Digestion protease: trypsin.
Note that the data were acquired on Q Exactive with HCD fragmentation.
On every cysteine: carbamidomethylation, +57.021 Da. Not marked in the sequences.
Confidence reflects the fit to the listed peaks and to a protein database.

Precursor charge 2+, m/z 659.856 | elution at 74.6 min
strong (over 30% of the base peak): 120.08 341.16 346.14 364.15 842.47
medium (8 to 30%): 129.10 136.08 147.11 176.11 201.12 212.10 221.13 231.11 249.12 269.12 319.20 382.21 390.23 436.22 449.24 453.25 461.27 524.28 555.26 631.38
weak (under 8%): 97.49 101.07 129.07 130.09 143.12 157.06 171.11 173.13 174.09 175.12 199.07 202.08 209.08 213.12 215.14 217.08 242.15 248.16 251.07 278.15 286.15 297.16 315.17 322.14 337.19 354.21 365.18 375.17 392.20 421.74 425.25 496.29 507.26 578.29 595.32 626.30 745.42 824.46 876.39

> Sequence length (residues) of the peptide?
13 residues.

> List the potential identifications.
FTDIPNGLAAATK (almost certain)

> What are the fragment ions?
120.08 imm F; 129.10 y1-H2O+; 130.09 y1-NH3+; 143.12 GL-CO internal; 147.11 y1+; 171.11 GL internal; 199.07 TD-H2O internal; 212.10 PN internal; 217.08 TD internal; 221.13 a2+; 231.11 b2-H2O+; 242.15 GLA internal; 248.16 y2+; 249.12 b2+; 269.12 PNG internal; 315.17 AAAT internal; 319.20 y3+; 346.14 b3-H2O+; 364.15 b3+; 382.21 IPNG internal; 390.23 y4+; 421.74 y9++; 453.25 PNGLA internal; 461.27 y5+; 524.28 PNGLAA internal; 631.38 y7+; 745.42 y8+; 824.46 y9-H2O+; 842.47 y9+

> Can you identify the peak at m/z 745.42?
m/z 745.42 is assigned as y8+, that is, the last 8 residues (NGLAAATK), charge 1+.

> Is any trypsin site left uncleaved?
The peptide contains none.

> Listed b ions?
b2 and b3.